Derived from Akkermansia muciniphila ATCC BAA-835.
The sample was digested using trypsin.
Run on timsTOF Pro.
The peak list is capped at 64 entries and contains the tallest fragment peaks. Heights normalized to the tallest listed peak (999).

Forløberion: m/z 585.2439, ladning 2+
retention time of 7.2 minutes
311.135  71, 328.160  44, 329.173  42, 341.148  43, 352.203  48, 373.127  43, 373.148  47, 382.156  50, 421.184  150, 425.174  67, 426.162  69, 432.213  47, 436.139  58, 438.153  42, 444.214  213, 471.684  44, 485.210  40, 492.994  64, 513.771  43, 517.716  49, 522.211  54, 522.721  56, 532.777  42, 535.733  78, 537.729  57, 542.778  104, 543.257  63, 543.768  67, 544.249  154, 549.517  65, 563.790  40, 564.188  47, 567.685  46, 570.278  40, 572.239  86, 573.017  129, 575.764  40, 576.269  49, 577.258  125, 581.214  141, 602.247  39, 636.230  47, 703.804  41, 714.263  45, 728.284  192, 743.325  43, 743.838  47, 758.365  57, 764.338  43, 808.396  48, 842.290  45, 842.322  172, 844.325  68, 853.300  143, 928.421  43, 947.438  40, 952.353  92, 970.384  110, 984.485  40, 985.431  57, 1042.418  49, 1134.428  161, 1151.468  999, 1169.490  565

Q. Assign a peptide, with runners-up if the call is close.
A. QAQNFC(+57.02)GGC(+57.02)K [99%]

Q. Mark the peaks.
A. 311.135 [b3-NH3+], 328.160 [b3+], 421.184 [y4+], 425.174 [b4-NH3+], 564.188 [y5-NH3+], 572.239 [b5-NH3+], 581.214 [y5+], 728.284 [y6+], 842.322 [y7+], 970.384 [y8+]

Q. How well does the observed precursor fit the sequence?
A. Expected m/z 585.2450; deviation -1.8 ppm.

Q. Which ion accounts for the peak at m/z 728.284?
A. m/z 728.284 is labelled y6+, which refers to the last 6 residues (FCGGCK), charge 1+.

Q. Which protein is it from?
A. Uncharacterized protein (Amuc_0349, B2UMY2), residues 37 to 46.

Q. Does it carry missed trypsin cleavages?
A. No missed cleavages.